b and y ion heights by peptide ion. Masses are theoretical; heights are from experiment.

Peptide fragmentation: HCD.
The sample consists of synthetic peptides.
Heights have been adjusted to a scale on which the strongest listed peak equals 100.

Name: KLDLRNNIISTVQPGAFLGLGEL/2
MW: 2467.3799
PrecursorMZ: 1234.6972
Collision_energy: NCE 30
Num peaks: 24
318.166 3 y3
357.213 12 b3
431.250 4 y4
488.271 7 y5
601.356 14 y6
748.424 18 y7
748.433 18 b13(2+)
825.470 3 b15(2+)
854.484 4 b7
860.989 12 b16(2+)
876.483 4 y9
934.523 14 b17(2+)
967.568 14 b8
973.535 100 y10
991.065 26 b18(2+)
1019.576 16 b19(2+)
1076.118 29 b20(2+)
1080.652 24 b9
1101.594 15 y11
1104.629 9 b21(2+)
1167.684 5 b10
1169.150 22 b22(2+)
1367.801 19 b12
1495.859 31 b13

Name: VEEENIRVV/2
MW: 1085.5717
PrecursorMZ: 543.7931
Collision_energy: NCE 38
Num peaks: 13
118.086 3 y1
217.155 3 y2
229.118 38 b2
358.161 3 b3
373.256 22 y3
486.340 15 y4
487.203 1 b4
600.383 33 y5
729.425 42 y6
858.468 100 y7
870.432 4 b7
969.500 13 b8
987.511 46 y8

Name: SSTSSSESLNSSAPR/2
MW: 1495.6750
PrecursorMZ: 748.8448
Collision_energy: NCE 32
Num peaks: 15
175.071 28 b2
175.119 11 y1
272.172 49 y2
276.119 8 b3
343.209 26 y3
430.241 22 y4
517.273 35 y5
631.316 64 y6
744.400 42 y7
831.432 100 y8
960.474 63 y9
1047.506 91 y10
1134.539 84 y11
1221.571 54 y12
1322.618 10 y13

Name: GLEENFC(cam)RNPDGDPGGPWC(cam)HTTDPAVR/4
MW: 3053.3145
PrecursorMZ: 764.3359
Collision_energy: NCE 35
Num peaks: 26
171.113 18 b2
175.119 12 y1
300.155 5 b3
442.277 100 y4
448.733 3 y8(2+)
517.577 3 y14(3+)
528.748 2 y9(2+)
557.304 3 y5
621.788 1 y10(2+)
645.620 2 y18(3+)
658.352 5 y6
670.314 5 y11(2+)
690.309 2 b6
698.825 6 y12(2+)
727.336 7 y13(2+)
759.400 11 y7
775.862 37 y14(2+)
789.011 2 y21(3+)
861.886 2 y16(2+)
876.049 1 y23(3+)
896.458 10 y8
919.400 4 y17(2+)
967.926 1 y18(2+)
1056.489 5 y9
1120.484 5 b9
1242.568 2 y10

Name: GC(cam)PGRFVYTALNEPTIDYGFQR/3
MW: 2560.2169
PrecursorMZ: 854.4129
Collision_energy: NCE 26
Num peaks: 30
175.119 7 y1
218.059 7 b2
303.178 5 y2
450.246 4 y3
507.267 14 y4
519.745 3 b9(2+)
528.235 3 b5
548.775 46 y9(2+)
555.263 11 b10(2+)
611.805 6 b11(2+)
668.827 7 b12(2+)
670.318 26 y11(2+)
670.331 26 y5
675.303 6 b6
733.348 23 b13(2+)
774.372 12 b7
785.358 29 y6
898.442 13 y7
937.435 11 b8
999.489 16 y8
1038.483 9 b9
1096.542 100 y9
1109.520 19 b10
1172.590 7 y20(2+)
1222.604 20 b11
1225.585 15 y10
1336.647 9 b12
1339.628 22 y11
1465.689 23 b13
1523.749 3 y13

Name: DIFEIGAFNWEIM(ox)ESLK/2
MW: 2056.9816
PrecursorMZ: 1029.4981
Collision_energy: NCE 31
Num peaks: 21
147.113 10 y1
229.118 84 b2
260.197 6 y2
347.229 17 y3
376.187 81 b3
476.271 15 y4
505.229 100 b4
618.313 8 b5
623.307 36 y5
675.335 10 b6
736.391 26 y6
746.372 12 b7
777.387 1 y13(2+)
865.434 27 y7
1051.513 22 y8
1165.556 29 y9
1312.624 26 y10
1383.661 14 y11
1440.683 50 y12
1553.767 10 y13
1682.809 2 y14